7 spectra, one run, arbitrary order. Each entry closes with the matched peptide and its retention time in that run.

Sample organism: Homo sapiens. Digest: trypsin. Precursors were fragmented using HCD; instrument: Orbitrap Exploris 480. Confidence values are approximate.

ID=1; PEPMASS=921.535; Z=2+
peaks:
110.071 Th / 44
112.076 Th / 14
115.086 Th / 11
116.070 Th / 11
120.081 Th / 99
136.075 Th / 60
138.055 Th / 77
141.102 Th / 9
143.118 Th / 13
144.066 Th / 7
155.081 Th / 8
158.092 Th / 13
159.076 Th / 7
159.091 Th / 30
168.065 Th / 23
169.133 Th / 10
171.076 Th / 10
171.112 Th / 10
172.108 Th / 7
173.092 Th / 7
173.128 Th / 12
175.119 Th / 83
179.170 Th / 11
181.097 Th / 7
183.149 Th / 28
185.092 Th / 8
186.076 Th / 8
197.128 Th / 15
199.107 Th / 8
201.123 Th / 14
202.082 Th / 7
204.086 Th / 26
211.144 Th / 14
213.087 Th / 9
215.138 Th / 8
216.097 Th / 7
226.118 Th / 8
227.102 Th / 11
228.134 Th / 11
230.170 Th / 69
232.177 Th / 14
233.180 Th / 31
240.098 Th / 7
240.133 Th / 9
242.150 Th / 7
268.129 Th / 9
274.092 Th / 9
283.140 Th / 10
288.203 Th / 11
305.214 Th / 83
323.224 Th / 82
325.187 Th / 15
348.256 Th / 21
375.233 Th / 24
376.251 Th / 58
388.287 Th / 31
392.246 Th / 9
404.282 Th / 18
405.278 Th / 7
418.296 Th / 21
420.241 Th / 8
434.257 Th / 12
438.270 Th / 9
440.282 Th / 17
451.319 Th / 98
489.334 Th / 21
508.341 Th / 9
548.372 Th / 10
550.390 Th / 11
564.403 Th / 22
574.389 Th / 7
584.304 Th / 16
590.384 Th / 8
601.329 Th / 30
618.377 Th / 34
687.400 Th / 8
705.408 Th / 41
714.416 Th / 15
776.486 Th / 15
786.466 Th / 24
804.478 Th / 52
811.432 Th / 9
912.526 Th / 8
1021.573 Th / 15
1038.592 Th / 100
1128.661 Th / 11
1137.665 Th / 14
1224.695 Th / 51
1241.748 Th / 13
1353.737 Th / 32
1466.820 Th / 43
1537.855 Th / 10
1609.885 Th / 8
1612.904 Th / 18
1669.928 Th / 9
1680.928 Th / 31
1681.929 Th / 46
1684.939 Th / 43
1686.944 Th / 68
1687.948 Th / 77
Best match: [+304.2071]-ALESVPLNLPESLR
ID confidence: 0.99
Labelled peaks: 1038.592 [y9]; 305.214 [intact tag]; 175.119 [y1]; 376.251 [b1]; 804.478 [b5]; 1224.695 [y11]; 1466.820 [y13]; 705.408 [b4]; 618.377 [b3]; 1353.737 [y12]; 601.329 [y5]; 375.233 [y3]; 786.466 [b5-H2O]; 489.334 [b2]; 348.256 [a1]; 584.304 [y5-NH3]; 776.486 [a5]; 325.187 [int PLN]; 714.416 [y6]; 1021.573 [y9-NH3]; 1137.665 [y10]; 1241.748 [b9]; 158.092 [y1-NH3]; 288.203 [y2]; 1128.661 [b8]; 1537.855 [b12-NH3]; 811.432 [y7-NH3]; 438.270 [int PLNL]; 912.526 [p-H2O 2+]; 687.400 [b4-H2O]; 590.384 [a3]
RT: 96.2 min

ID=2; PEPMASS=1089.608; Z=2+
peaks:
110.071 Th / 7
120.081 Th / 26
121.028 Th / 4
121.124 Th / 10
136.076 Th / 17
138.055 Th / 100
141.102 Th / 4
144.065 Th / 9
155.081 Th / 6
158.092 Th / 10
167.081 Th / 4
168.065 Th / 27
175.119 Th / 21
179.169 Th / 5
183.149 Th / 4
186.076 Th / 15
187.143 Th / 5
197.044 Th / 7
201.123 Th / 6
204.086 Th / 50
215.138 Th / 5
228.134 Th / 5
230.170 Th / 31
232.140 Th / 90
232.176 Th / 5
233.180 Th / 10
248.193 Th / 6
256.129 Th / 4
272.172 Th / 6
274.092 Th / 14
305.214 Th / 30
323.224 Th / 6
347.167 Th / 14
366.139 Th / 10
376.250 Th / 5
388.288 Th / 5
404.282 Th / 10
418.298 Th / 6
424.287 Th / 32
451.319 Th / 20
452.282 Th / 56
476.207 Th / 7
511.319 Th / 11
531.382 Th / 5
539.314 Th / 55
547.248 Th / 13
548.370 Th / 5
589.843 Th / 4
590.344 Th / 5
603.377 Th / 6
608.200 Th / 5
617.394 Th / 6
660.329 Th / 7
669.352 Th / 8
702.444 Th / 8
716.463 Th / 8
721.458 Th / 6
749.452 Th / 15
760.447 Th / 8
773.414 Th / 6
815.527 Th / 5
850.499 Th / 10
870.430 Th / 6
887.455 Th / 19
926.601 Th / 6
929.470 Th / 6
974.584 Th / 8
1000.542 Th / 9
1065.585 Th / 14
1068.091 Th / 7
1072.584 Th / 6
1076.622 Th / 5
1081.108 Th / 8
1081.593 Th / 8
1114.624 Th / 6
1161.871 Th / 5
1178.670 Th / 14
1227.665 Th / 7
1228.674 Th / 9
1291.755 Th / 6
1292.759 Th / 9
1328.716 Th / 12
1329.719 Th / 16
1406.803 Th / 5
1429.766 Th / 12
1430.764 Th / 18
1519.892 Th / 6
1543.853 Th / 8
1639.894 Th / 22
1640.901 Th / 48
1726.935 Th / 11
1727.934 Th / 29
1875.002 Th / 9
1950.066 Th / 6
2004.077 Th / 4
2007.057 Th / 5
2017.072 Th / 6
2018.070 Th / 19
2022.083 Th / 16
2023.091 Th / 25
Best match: [+304.2071]-FSPLTTNLINLLAEN[+0.9840]GR
ID confidence: 0.99
Labelled peaks: 232.140 [y2]; 452.282 [b1]; 539.314 [b2]; 424.287 [a1]; 305.214 [intact tag]; 120.081 [immonium F]; 1639.894 [y15]; 175.119 [y1]; 887.455 [y8]; 1430.764 [y13 M+1]; 1329.719 [y12 M+1]; 749.452 [b4]; 1065.585 [b7]; 347.167 [y3]; 1178.670 [b8]; 547.248 [y5]; 1429.766 [y13]; 1328.716 [y12]; 511.319 [a2]; 1726.935 [y16]; 158.092 [y1-NH3]; 850.499 [b5]; 1000.542 [y9]; 1228.674 [y11 M+1]; 1292.759 [b9 M+1]; 476.207 [y4]; 1227.665 [y11]; 660.329 [y6]; 721.458 [a4]; 870.430 [y8-NH3]; 773.414 [y7]; 1291.755 [b9]; 2004.077 [b16]
RT: 105.6 min

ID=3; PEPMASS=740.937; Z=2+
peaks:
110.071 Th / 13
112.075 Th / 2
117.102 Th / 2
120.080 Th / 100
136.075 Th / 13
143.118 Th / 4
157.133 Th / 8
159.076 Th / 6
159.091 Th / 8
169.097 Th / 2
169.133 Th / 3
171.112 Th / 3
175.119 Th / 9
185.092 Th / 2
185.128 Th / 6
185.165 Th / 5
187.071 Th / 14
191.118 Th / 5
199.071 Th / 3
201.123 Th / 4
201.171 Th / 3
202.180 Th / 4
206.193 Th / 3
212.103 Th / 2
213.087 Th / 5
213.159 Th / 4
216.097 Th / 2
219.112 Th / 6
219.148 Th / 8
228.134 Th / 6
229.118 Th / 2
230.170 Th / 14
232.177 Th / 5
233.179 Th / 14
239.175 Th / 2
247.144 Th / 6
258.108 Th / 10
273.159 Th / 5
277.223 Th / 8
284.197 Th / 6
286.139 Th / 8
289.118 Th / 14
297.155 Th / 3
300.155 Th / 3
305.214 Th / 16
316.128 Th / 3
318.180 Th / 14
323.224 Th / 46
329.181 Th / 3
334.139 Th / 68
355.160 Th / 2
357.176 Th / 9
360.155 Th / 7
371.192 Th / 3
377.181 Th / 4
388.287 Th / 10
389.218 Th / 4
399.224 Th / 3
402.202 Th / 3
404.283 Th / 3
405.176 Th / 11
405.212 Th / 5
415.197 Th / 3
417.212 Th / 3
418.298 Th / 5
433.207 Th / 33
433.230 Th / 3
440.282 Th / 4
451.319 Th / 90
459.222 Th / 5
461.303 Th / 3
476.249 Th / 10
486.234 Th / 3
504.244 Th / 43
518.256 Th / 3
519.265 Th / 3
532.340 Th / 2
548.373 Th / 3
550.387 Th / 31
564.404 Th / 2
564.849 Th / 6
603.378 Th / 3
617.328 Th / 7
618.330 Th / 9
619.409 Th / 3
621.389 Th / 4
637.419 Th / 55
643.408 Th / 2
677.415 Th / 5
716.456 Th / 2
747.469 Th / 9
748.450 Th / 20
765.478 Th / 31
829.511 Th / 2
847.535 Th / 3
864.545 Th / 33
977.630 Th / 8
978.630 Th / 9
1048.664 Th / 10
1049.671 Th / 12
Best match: DAFVAIVQSVK[+304.2071]
ID confidence: 0.99
Labelled peaks: 120.080 [immonium F]; 451.319 [y1]; 334.139 [b3]; 637.419 [y3]; 504.244 [b5]; 433.207 [b4]; 864.545 [y5]; 550.387 [y2]; 765.478 [y4]; 748.450 [y4-NH3]; 305.214 [intact tag]; 187.071 [b2]; 318.180 [int AFV]; 1049.671 [y7 M+1]; 476.249 [a5]; 1048.664 [y7]; 747.469 [y4-H2O]; 978.630 [y6 M+1]; 219.148 [int FV-CO]; 977.630 [y6]; 157.133 [int AI-CO]; 617.328 [b6]; 228.134 [int VQ]; 247.144 [int FV]; 159.076 [a2]; 219.112 [int AF]; 185.128 [int AI]; 284.197 [int VAI]; 405.212 [a4]; 191.118 [int AF-CO]; 185.165 [int IV-CO]; 143.118 [int VA-CO]; 389.218 [int AFVA]; 213.159 [int IV]; 415.197 [b4-H2O]; 171.112 [int VA]; 316.128 [b3-H2O]; 486.234 [b5-H2O]; 619.409 [y3-H2O]; 216.097 [int QS]
RT: 93.1 min

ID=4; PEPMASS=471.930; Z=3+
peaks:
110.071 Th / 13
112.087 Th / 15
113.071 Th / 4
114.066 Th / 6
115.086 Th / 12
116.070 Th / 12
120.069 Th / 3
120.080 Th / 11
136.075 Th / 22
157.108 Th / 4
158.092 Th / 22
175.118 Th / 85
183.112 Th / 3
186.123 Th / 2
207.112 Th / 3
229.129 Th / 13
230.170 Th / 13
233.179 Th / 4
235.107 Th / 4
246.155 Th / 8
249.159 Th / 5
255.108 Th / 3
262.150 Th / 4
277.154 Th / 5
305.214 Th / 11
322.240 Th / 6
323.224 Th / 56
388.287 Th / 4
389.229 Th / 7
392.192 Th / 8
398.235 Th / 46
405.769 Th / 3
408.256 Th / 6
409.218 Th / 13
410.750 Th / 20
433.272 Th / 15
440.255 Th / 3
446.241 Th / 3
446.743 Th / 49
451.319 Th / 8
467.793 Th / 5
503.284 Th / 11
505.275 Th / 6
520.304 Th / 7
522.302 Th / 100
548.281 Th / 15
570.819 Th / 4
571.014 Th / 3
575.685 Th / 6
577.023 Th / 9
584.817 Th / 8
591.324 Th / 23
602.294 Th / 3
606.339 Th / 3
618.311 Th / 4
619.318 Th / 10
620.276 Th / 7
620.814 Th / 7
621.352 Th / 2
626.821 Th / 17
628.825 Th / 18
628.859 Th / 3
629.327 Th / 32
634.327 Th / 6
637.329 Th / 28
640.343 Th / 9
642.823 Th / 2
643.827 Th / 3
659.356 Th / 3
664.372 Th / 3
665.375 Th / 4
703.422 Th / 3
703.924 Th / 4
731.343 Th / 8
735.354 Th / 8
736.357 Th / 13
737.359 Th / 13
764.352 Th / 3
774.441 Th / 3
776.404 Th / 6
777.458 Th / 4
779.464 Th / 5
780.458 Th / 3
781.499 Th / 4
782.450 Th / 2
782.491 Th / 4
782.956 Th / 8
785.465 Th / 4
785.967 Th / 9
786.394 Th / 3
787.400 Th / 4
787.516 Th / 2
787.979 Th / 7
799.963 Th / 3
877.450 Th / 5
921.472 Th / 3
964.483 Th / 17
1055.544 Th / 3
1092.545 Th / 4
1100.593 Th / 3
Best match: [+304.2071]-QSTRN[+0.9840]LYAR
ID confidence: 0.99
Labelled peaks: 522.302 [y4]; 175.118 [y1]; 446.743 [b5 2+]; 637.329 [y5]; 158.092 [y1-NH3]; 136.075 [immonium Y]; 964.483 [y8-NH3]; 548.281 [int RN[+0.9840]LY]; 112.087 [immonium R-NH3]; 433.272 [b1]; 409.218 [y3]; 229.129 [y2-NH3]; 305.214 [intact tag]; 503.284 [b6 2+]; 584.817 [b7 2+]; 246.155 [y2]; 392.192 [y3-NH3]; 389.229 [b4 2+]; 520.304 [b2]; 776.404 [y6-NH3]; 505.275 [y4-NH3]; 877.450 [y7-NH3]; 249.159 [int LY-CO]; 277.154 [int LY]; 777.458 [b4]; 235.107 [int YA]; 157.108 [y1-H2O]; 207.112 [int YA-CO]; 621.352 [b3]
RT: 29.8 min

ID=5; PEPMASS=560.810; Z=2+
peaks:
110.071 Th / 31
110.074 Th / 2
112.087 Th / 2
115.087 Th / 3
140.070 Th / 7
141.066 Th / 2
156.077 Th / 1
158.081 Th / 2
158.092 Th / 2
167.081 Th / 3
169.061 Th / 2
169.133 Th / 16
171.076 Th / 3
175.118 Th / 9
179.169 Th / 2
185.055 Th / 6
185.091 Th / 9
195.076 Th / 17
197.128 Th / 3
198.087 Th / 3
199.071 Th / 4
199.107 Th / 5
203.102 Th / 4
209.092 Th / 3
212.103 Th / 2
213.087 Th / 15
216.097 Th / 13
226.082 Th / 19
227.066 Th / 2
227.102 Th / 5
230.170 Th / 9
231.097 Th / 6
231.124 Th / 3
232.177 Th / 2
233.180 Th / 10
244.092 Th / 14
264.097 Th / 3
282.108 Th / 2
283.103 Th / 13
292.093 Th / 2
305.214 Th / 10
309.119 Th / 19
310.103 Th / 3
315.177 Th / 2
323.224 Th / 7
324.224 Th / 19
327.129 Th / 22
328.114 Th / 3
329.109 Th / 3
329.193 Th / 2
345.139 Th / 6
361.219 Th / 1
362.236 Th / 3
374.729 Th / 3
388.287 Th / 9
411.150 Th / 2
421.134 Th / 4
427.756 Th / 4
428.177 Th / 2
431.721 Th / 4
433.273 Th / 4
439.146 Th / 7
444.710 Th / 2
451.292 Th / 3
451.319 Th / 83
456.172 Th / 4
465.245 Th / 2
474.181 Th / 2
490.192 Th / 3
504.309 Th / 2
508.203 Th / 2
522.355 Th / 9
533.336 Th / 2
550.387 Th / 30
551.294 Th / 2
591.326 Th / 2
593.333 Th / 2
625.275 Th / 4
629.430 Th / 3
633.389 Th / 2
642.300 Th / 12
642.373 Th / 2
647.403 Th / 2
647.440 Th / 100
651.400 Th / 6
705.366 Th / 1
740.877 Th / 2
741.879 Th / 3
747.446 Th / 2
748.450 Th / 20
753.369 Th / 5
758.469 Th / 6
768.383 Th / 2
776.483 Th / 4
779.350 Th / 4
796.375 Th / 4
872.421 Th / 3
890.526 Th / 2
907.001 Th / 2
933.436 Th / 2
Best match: ETNEPVK[+304.2071]
ID confidence: 0.98
Labelled peaks: 647.440 [y3]; 451.319 [y1]; 550.387 [y2]; 327.129 [b3-H2O]; 213.087 [b2-H2O]; 305.214 [intact tag]; 231.097 [b2]; 758.469 [y4-H2O]; 345.139 [b3]; 456.172 [b4-H2O]; 776.483 [y4]; 203.102 [a2]; 629.430 [y3-H2O]; 328.114 [b3-NH3]; 474.181 [b4]; 890.526 [y5]
RT: 28.6 min

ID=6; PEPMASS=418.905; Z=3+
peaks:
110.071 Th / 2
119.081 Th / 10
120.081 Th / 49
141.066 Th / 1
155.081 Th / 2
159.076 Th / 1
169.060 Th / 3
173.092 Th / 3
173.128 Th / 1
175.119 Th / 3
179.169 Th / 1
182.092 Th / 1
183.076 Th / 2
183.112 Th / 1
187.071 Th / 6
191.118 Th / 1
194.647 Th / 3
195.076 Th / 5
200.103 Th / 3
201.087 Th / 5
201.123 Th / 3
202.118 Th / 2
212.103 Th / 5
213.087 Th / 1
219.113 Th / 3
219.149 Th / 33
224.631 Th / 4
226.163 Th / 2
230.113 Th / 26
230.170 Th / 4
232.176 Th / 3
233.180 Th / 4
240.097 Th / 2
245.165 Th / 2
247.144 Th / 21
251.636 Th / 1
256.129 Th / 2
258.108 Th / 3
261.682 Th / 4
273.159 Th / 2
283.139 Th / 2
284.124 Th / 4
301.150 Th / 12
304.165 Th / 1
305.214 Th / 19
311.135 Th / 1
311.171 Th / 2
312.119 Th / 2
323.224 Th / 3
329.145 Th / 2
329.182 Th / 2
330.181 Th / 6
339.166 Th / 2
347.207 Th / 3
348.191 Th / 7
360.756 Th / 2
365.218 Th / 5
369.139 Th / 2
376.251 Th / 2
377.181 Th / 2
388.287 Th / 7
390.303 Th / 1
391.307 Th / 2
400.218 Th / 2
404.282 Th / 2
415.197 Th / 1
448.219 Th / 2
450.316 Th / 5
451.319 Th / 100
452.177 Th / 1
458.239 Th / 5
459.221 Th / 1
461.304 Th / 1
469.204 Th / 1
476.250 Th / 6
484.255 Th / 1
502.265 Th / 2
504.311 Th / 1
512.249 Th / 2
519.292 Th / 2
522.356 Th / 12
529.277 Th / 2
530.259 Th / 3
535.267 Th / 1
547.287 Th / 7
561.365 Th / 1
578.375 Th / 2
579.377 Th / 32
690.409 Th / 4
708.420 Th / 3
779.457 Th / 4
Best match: FVTQAEGAK[+304.2071]
ID confidence: 0.99
Labelled peaks: 451.319 [y1]; 120.081 [immonium F]; 219.149 [a2]; 579.377 [y3]; 230.113 [int TQ]; 247.144 [b2]; 305.214 [intact tag]; 301.150 [int TQA]; 522.356 [y2]; 547.287 [b5]; 348.191 [b3]; 476.250 [b4]; 330.181 [b3-H2O]; 187.071 [int EG]; 212.103 [int TQ-H2O]; 458.239 [b4-H2O]; 201.087 [int AE]; 261.682 [y2 2+]; 779.457 [y5]; 690.409 [y4-H2O]; 708.420 [y4]; 200.103 [int QA]; 258.108 [int AEG]; 530.259 [b5-NH3]; 201.123 [int VT]; 169.060 [int EG-H2O]; 173.092 [int AE-CO]; 311.171 [int VTQ-H2O]; 226.163 [y1 2+]; 529.277 [b5-H2O]; 400.218 [int VTQA]; 329.182 [int VTQ]; 183.076 [int AE-H2O]; 329.145 [int QAE]; 202.118 [int TQ-CO]; 519.292 [a5]; 283.139 [int TQA-H2O]; 240.097 [int AEG-H2O]; 183.112 [int VT-H2O]; 459.221 [b4-NH3]; 561.365 [y3-H2O]; 311.135 [int QAE-H2O]; 173.128 [int VT-CO]; 159.076 [int EG-CO]
RT: 37.2 min

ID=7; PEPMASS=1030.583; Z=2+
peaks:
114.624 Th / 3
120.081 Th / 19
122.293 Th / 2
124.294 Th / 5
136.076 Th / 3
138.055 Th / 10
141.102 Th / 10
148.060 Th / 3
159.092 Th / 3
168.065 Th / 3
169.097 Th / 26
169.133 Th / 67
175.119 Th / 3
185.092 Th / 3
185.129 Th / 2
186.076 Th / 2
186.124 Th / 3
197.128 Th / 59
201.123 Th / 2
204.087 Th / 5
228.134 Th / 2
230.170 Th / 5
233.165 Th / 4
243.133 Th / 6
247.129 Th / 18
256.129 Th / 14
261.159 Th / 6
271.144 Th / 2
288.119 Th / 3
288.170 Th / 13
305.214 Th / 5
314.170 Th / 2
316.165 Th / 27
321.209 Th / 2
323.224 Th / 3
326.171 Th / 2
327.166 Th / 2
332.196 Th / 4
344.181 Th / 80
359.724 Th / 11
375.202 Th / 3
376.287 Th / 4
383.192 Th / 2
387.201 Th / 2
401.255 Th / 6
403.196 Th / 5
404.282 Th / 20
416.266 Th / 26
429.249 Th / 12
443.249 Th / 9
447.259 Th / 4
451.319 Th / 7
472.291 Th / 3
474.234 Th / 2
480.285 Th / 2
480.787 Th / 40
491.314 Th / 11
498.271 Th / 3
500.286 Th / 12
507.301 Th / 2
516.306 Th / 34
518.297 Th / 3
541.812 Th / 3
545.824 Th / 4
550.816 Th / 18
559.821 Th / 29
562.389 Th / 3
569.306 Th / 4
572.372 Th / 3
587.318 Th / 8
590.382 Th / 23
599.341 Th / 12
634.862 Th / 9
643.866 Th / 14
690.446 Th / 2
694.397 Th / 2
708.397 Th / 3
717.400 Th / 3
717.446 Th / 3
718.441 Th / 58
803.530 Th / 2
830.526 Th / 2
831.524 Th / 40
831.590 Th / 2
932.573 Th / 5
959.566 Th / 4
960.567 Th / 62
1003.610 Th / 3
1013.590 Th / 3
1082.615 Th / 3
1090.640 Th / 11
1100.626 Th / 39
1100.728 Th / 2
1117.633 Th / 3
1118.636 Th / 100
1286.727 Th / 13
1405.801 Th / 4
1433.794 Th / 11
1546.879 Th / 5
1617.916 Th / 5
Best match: [+304.2071]-VSVQLEASPAFLAVPVE
ID confidence: 0.99
Labelled peaks: 1118.636 [b8]; 344.181 [y3]; 169.133 [int VP-CO]; 960.567 [b6]; 197.128 [int VP]; 718.441 [b4]; 831.524 [b5]; 1100.626 [b8-H2O]; 316.165 [int PAF]; 169.097 [int PA]; 590.382 [b3]; 404.282 [b1]; 120.081 [immonium F]; 247.129 [y2]; 256.129 [int ASP]; 1286.727 [b10]; 500.286 [int PAFLA]; 429.249 [int PAFL]; 491.314 [b2]; 1433.794 [b11]; 1090.640 [a8]; 141.102 [int PA-CO]; 443.249 [y4]; 243.133 [int LE]; 261.159 [int FL]; 1546.879 [b12]; 305.214 [intact tag]; 1617.916 [b13]; 932.573 [a6]; 403.196 [int SPAF]; 332.196 [int AFL]; 1405.801 [a11]; 376.287 [a1]; 233.165 [int FL-CO]; 185.092 [int SP]; 148.060 [y1]; 562.389 [a3]; 288.119 [int EAS]; 572.372 [b3-H2O]; 1013.590 [b7-H2O]; 326.171 [y3-H2O]; 327.166 [int ASPA]; 690.446 [a4]; 803.530 [a5]; 314.170 [int LEA]; 185.129 [int LA]; 228.134 [int VQ]
RT: 106.1 min